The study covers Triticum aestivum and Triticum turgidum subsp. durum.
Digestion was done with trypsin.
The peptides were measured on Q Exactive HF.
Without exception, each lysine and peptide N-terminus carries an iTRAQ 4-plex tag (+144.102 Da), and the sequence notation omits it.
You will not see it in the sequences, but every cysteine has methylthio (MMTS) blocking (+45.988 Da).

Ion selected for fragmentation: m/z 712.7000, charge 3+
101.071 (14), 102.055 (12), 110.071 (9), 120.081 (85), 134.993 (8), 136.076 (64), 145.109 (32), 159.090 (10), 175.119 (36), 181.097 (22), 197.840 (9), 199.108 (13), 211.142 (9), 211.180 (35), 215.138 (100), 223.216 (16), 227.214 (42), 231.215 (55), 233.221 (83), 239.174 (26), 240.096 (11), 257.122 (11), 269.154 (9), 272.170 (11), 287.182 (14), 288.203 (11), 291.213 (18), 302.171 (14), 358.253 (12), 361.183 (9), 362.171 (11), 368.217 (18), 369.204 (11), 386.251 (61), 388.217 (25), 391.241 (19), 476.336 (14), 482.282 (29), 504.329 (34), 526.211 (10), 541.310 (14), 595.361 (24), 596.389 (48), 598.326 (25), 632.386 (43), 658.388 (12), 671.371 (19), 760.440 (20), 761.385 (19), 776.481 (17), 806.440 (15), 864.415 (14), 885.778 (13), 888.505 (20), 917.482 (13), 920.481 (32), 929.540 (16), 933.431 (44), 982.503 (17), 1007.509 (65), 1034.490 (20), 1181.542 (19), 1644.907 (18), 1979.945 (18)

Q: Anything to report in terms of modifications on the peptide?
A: No, none to report.

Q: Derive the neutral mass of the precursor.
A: With 1.00728 as the proton mass, (m/z − 1.00728) × 3 = 2135.078 Da.

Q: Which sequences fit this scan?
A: HSLIGGSGEFSDFQEILR
ID confidence: 99%

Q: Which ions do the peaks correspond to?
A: 120.081 is immonium F, 1007.509 is y8+, 175.119 is y1+, 145.109 is whole tag, 920.481 is y7+, 482.282 is b3+, 595.361 is b4+, 982.503 is b9+, 101.071 is immonium Q, 102.055 is immonium E, 658.388 is y5+, 369.204 is b2+, 288.203 is y2+, 110.071 is immonium H

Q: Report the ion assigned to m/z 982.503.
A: Ion b9+ is the peak at m/z 982.503: the first 9 residues (HSLIGGSGE), charge 1+.

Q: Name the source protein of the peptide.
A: Proteasome subunit beta type-4 (TRITD_4Av1G164710, A0A9R0W199, Triticum turgidum), residues 64 to 81 (shared; other genes: 7).

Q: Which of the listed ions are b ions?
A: b2, b3, b4 and b9.

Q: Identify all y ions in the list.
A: y1, y2, y5, y7 and y8.